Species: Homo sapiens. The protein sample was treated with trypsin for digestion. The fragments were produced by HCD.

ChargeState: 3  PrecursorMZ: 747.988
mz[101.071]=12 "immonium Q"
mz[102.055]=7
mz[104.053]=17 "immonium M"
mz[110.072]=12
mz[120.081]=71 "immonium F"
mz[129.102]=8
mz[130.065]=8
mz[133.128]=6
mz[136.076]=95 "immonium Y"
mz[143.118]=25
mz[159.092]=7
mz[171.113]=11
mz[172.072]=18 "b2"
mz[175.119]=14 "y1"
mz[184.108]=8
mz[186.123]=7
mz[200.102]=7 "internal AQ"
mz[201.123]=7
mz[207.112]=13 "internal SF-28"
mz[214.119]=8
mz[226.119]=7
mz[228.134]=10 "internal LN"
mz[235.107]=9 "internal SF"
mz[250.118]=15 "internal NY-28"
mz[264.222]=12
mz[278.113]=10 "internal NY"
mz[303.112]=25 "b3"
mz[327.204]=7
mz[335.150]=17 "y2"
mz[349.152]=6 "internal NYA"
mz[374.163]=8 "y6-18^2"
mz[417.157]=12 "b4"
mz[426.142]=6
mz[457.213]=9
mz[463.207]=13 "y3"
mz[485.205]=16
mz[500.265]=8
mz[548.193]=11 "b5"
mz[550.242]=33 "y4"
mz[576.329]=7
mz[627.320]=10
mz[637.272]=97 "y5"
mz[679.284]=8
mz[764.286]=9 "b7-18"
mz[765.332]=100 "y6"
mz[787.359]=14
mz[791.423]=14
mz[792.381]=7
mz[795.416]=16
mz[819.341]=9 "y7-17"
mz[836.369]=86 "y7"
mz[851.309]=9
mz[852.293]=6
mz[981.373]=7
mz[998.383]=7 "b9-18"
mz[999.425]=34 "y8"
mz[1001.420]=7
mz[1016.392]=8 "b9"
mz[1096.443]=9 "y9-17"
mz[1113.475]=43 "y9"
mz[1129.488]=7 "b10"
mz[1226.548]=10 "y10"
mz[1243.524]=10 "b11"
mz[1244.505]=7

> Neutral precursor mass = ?
The value is 2240.942 Da, the product of (m/z − 1.00728) and 3.

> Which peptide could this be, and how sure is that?
1. NGMNMSFSFLNYAQSSQC[+57.0215]R, 99%

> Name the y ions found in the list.
y1, y2, y3, y4, y5, y6, y7, y8, y9 and y10.

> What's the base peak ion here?
You are looking at y6 at m/z 765.332, which corresponds to the last 6 residues (QSSQCR), charge 1+.

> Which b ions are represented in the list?
b2, b3, b4, b5, b9, b10 and b11.